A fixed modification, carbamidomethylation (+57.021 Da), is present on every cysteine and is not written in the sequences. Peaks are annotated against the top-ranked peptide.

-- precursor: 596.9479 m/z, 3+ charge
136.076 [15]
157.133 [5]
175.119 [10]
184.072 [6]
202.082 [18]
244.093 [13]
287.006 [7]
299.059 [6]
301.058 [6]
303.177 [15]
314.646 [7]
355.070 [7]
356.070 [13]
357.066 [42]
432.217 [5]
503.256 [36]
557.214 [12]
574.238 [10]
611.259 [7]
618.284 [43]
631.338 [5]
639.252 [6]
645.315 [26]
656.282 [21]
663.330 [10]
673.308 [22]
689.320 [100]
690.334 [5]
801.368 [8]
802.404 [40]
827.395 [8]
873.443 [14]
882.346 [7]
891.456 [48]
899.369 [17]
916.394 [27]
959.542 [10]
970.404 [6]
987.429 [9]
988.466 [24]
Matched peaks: 175.119: y1 +R, 303.177: y2 +Q, 432.217: y3 +E, 503.256: y4 +A, 618.284: y5 +D, 689.320: y6 +A, 802.404: y7 +I, 873.443: y8 +A, 988.466: y9 +D, 574.238: b4, 673.308: b5 +V, 801.368: b6 +Q, 916.394: b7 +D, 987.429: b8 +A, 557.214: b4-NH3, 656.282: b5-NH3, 899.369: b7-NH3, 970.404: b8-NH3, 645.315: a5, 244.093: internal-QD
Peptide candidates: {"QCK[Carbamyl]NVQDAIADAEQR": "55%", "[Carbamyl]-QCKNVQDAIADAEQR": "30%"}
Positional isomers that this scan does not fully resolve.
Protein match: Keratin, type II cytoskeletal 2 epidermal (KRT2, P35908); Protein's organism: Homo sapiens

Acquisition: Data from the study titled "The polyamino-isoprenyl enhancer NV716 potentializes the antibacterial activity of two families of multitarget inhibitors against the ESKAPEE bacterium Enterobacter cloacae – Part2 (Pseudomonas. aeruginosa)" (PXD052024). The sample analysed here came from Pseudomonas aeruginosa BWHPSA046. Recorded for this sample: strain: PAO1; material: total cell lysate; extract: streptavidin enrichment of desthiobiotin-clicked proteins. The proteins were cleaved with trypsin. Instrument = Q Exactive Plus. Fragment m/z values are singly charged equivalents where a charge could be assigned, and as recorded otherwise.